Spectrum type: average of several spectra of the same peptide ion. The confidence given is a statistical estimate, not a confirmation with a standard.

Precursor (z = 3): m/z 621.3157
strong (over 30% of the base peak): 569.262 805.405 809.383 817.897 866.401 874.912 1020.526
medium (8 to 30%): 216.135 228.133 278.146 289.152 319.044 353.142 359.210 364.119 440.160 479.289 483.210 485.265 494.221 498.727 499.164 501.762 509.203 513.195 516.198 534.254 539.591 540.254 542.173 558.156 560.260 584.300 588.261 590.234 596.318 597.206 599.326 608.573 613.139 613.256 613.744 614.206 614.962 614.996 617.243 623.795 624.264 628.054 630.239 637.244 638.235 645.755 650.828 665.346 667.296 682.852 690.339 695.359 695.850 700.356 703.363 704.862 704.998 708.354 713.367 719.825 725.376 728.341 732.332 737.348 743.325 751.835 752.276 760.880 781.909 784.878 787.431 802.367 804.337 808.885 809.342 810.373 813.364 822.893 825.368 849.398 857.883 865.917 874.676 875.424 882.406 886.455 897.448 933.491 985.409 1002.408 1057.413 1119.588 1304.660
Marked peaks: 278.146 -> y2, 494.221 -> y4, 708.354 -> y6, 805.405 -> y7, 933.491 -> y8, 1020.526 -> y9, 1119.588 -> y10, 1304.660 -> y12, 703.363 -> y13++, 817.897 -> y15++, 874.912 -> y16++, 228.133 -> b2, 743.325 -> b7, 690.339 -> y6-H2O, 501.762 -> y9-H2O++, 808.885 -> y15-H2O++, 809.383 -> y15-NH3++, 865.917 -> y16-H2O++, 866.401 -> y16-NH3++, 440.160 -> b4-NH3, 825.368 -> b8-NH3, 569.262 -> b11-NH3++, 849.398 -> b16-H2O++, 216.135 -> internal-SK, 875.424 -> y16++ isotope
Likeliest peptide: LNDNTNAVSKPTLTDMK (0.99)
Modified residues: none
Chemical formula: C77H132N22O29S
Residues the ladder does not order: D3-N4, N6-A7, T12-L13, T14-D15, M16-K17

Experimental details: The sample was prepared from Zea mays. The spectra were recorded with CID fragmentation.